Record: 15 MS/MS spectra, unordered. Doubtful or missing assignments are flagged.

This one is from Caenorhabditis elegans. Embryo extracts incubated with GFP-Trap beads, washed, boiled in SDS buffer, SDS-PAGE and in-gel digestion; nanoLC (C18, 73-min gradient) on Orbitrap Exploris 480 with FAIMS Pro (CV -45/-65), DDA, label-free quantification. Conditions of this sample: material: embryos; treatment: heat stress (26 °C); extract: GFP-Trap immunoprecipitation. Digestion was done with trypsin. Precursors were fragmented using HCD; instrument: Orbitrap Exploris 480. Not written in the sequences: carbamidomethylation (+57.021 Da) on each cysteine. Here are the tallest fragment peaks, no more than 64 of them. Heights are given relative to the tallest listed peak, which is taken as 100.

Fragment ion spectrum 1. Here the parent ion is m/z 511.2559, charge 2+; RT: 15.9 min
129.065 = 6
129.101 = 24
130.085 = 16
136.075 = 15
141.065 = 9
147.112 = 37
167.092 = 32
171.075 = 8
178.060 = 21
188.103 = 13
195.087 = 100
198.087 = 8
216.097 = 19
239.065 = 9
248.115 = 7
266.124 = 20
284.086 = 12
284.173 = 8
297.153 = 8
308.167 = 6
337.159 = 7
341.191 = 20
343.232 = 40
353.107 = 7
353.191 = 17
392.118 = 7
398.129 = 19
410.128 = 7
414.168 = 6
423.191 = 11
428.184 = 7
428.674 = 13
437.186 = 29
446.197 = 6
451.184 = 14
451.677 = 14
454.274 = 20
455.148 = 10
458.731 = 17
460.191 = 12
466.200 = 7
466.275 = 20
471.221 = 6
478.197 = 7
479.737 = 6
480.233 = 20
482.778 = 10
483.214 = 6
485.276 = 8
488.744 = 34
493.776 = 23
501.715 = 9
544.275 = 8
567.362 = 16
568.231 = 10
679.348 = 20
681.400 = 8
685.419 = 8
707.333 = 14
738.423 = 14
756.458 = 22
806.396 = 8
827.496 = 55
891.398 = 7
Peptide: not identified

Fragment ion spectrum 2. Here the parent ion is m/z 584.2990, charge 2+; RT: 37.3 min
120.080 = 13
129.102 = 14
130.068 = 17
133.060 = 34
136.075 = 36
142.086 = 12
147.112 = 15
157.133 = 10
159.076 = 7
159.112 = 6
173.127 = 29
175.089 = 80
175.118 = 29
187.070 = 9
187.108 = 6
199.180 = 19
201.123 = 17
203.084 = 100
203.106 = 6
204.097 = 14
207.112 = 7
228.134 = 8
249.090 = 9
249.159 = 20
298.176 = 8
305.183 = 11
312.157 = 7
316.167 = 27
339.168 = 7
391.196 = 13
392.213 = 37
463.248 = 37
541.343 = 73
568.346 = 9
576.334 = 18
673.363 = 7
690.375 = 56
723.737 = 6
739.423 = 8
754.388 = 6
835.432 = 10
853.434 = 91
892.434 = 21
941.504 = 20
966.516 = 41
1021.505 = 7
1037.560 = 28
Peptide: none found

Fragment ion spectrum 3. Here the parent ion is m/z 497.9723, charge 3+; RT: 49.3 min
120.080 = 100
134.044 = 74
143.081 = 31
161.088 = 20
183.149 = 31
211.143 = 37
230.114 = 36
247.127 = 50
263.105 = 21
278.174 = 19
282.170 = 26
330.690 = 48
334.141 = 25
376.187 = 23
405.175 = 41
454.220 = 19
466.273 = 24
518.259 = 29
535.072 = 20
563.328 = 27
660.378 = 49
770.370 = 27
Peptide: IAPLPLVQPPPPPR 0.60
Fragment assignments: 466.27 y4, 563.33 y5, 282.17 y5++, 660.38 y6, 330.69 y6++

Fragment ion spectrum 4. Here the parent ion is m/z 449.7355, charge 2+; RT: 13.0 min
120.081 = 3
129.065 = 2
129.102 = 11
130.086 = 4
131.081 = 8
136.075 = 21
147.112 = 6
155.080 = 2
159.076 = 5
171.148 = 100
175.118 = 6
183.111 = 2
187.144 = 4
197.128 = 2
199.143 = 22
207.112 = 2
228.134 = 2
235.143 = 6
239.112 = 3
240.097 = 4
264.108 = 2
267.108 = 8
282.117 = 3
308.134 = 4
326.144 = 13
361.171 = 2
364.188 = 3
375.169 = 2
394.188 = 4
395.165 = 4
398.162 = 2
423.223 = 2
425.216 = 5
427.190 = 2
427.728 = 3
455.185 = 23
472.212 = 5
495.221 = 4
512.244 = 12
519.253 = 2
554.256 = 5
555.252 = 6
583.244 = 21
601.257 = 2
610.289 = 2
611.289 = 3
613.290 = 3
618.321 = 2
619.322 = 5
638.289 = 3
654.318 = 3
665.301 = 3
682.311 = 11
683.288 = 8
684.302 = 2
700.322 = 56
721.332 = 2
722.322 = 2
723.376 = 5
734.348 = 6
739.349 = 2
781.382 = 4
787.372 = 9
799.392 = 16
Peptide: no peptide assigned

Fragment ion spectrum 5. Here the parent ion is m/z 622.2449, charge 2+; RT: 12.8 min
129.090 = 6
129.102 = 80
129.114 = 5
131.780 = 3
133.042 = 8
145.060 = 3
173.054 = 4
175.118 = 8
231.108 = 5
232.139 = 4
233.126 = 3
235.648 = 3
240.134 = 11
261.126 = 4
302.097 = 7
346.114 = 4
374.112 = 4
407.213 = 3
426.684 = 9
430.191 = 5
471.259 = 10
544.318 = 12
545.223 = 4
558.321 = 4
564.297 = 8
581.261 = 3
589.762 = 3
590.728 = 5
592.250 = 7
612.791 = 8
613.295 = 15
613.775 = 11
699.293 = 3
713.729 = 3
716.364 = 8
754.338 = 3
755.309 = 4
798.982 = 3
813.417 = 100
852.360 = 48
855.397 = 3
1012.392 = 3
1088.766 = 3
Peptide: SGSCPYGEACR 0.95
Fragment assignments: 175.12 y1, 592.25 y5, 755.31 y6, 852.36 y7, 426.68 y7++, 1012.39 y8, 145.06 b2, 374.11 b4-H2O, 129.11 immonium R, 133.04 immonium C(cam)

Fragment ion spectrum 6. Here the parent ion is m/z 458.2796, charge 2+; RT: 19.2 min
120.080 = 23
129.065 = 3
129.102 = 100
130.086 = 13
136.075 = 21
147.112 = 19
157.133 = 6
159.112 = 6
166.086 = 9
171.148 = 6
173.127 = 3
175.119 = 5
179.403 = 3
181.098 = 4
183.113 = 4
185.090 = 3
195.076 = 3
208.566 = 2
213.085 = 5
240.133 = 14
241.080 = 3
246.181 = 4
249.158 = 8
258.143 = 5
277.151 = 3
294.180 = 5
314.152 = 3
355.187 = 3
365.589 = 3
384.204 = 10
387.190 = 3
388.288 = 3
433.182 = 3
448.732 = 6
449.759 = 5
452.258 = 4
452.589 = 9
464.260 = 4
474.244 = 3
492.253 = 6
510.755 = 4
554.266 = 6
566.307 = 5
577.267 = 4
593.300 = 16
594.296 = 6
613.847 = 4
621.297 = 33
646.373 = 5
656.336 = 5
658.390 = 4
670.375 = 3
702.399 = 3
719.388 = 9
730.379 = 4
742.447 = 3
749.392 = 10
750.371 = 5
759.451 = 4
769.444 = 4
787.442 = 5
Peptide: KEEIGLVK 0.70
Fragment assignments: 147.11 y1, 246.18 y2, 787.44 y7, 258.14 b2, 387.19 b3, 670.38 b6, 769.44 b7, 129.10 y1-H2O, 130.09 y1-NH3, 240.13 b2-H2O, 449.76 p-NH3++

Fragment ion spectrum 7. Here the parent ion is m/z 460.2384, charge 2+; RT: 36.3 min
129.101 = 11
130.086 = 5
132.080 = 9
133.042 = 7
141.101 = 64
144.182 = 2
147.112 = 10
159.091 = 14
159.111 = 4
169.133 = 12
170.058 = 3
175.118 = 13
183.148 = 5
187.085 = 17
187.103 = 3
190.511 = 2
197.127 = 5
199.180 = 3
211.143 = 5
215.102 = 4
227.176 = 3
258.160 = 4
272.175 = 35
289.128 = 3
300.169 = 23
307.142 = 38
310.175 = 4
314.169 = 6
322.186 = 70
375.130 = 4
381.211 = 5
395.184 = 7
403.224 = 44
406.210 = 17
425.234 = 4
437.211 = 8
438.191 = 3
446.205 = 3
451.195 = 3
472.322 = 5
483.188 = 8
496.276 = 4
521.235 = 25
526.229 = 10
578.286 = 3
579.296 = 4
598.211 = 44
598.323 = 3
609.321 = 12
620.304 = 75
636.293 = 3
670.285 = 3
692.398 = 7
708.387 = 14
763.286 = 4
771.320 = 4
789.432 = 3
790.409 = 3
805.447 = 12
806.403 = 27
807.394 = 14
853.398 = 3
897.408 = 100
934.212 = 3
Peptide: LWVDVCK 0.95
Fragment assignments: 147.11 y1, 307.14 y2, 406.21 y3, 521.24 y4, 620.30 y5, 300.17 b2, 129.10 y1-H2O, 130.09 y1-NH3, 395.18 y6-NH3++, 272.18 a2, 314.17 internal VDV, 375.13 internal DVC, 133.04 immonium C(cam), 159.09 immonium W

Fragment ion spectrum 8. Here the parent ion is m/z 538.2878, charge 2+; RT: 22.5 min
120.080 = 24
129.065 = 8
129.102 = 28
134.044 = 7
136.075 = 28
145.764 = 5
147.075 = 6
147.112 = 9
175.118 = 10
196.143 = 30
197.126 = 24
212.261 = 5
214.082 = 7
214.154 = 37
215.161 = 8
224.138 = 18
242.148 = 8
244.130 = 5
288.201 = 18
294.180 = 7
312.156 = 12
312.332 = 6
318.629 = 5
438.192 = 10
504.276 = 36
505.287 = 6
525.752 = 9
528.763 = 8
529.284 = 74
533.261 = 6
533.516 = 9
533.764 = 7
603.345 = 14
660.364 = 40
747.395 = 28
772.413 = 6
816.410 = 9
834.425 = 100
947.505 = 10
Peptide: QISSKEIDR 0.80
Fragment assignments: 175.12 y1, 660.36 y5, 747.40 y6, 834.43 y7, 947.51 y8, 242.15 b2, 816.41 y7-H2O, 224.14 b2-H2O, 312.16 b3-NH3, 214.15 a2, 529.28 p-H2O++

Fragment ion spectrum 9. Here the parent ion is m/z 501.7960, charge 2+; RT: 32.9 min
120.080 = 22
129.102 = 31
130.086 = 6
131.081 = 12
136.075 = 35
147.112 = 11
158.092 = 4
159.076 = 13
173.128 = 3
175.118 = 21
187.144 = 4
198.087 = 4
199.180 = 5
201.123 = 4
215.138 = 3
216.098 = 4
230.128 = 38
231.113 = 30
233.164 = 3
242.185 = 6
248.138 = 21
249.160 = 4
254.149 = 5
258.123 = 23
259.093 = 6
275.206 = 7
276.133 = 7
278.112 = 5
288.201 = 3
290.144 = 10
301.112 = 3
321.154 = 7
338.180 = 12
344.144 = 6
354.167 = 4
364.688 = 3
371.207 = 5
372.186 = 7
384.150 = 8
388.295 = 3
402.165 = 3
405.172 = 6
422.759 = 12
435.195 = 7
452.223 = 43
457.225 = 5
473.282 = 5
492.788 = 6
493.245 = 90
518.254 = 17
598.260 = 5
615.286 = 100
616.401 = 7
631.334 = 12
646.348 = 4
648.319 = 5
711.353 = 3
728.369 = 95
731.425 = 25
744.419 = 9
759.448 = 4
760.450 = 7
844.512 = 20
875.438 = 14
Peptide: GTLDDILKK 0.95
Fragment assignments: 147.11 y1, 275.21 y2, 388.30 y3, 616.40 y5, 731.43 y6, 844.51 y7, 422.76 y7++, 473.28 y8++, 159.08 b2, 728.37 b7, 129.10 y1-H2O, 130.09 y1-NH3, 254.15 b3-H2O, 131.08 a2, 492.79 p-H2O++, 344.14 internal LDD, 457.23 internal LDDI

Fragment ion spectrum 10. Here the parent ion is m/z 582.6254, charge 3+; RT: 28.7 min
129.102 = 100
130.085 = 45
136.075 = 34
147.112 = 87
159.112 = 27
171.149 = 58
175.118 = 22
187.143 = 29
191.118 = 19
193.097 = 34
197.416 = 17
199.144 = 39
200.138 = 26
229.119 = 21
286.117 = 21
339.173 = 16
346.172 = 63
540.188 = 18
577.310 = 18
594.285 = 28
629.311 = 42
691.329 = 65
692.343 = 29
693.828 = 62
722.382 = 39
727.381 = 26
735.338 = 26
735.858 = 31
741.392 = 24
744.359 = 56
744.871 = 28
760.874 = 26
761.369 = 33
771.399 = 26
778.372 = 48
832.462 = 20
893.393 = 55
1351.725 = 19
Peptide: VVIGGDQALDSPSGSTSR 0.90
Fragment assignments: 175.12 y1, 594.29 y6, 691.33 y7, 346.17 y7++, 778.37 y8, 893.39 y9, 199.14 b2, 722.38 b8-H2O, 171.15 a2

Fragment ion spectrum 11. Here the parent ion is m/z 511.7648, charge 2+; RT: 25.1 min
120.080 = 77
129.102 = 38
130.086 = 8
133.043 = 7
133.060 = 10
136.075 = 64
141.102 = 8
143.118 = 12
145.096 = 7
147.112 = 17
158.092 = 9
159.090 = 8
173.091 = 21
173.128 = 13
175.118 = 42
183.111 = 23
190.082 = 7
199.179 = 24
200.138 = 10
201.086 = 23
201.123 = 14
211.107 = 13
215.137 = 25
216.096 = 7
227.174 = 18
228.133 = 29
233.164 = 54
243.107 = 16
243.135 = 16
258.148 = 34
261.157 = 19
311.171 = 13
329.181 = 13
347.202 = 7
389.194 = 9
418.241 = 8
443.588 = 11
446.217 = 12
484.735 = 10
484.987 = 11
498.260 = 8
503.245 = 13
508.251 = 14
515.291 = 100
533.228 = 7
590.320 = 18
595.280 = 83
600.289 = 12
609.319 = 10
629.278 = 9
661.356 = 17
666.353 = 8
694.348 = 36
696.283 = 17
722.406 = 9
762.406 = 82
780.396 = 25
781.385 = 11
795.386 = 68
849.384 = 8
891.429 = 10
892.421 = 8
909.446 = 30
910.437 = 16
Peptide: LNTVSGFER 0.90
Fragment assignments: 175.12 y1, 508.25 y4, 595.28 y5, 694.35 y6, 795.39 y7, 909.45 y8, 228.13 b2, 329.18 b3, 515.29 b5, 158.09 y1-NH3, 389.19 y7-H2O++, 891.43 y8-H2O, 892.42 y8-NH3, 446.22 y8-H2O++, 211.11 b2-NH3, 311.17 b3-H2O, 498.26 b5-NH3, 200.14 a2, 503.25 p-NH3++, 173.13 internal TV-CO, 183.11 internal TV-H2O, 201.12 internal TV, 216.10 internal NT, 120.08 immonium F

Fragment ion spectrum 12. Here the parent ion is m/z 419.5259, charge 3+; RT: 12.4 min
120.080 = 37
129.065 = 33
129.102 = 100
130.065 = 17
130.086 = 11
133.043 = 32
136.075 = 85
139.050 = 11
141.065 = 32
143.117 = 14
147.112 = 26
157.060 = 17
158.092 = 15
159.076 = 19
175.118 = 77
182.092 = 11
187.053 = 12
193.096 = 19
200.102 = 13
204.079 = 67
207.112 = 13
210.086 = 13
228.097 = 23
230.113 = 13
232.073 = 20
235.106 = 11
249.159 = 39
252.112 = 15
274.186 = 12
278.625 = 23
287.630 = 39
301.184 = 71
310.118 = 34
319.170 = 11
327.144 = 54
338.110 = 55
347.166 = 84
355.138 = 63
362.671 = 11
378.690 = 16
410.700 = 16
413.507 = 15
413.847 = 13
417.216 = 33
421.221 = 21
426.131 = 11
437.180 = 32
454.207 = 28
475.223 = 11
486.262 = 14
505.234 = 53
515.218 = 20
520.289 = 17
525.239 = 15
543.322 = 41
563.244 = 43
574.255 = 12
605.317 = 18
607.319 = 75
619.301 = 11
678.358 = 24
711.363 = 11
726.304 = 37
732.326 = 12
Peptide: no confident match

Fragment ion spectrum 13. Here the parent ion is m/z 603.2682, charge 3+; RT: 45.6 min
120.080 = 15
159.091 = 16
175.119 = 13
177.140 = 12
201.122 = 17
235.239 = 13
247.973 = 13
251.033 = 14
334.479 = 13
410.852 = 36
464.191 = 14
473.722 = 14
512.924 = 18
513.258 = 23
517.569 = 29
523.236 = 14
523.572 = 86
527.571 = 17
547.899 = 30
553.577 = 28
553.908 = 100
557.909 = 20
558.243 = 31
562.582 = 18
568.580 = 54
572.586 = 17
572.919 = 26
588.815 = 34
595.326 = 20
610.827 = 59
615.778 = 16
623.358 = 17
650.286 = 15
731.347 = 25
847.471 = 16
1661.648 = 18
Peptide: unknown

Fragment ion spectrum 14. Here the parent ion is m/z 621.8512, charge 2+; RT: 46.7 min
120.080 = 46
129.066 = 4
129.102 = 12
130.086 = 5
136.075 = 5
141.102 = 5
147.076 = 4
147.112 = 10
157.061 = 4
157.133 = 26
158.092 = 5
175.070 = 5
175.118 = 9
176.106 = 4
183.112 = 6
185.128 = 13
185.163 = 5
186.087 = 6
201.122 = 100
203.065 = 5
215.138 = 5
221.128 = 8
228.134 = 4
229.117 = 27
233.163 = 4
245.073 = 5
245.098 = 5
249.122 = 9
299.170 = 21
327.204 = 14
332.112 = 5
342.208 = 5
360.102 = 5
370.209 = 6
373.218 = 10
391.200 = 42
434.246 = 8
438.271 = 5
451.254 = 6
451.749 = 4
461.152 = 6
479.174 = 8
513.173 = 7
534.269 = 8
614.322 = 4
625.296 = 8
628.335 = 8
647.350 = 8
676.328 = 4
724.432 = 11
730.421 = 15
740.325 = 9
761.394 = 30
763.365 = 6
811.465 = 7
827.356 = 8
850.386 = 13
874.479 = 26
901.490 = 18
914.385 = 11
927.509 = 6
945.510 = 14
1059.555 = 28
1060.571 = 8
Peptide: no confident match

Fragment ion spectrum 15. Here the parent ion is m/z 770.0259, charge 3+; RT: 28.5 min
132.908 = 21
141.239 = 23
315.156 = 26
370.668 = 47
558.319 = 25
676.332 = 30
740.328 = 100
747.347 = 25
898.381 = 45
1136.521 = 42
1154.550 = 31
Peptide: EAILEHQM(+15.99)SVQQGTPSDM(+15.99)FK 0.55
Fragment assignments: 740.33 y6, 370.67 y6++, 898.38 y8, 1154.55 b10, 676.33 y6-CH4SO, 1136.52 b10-H2O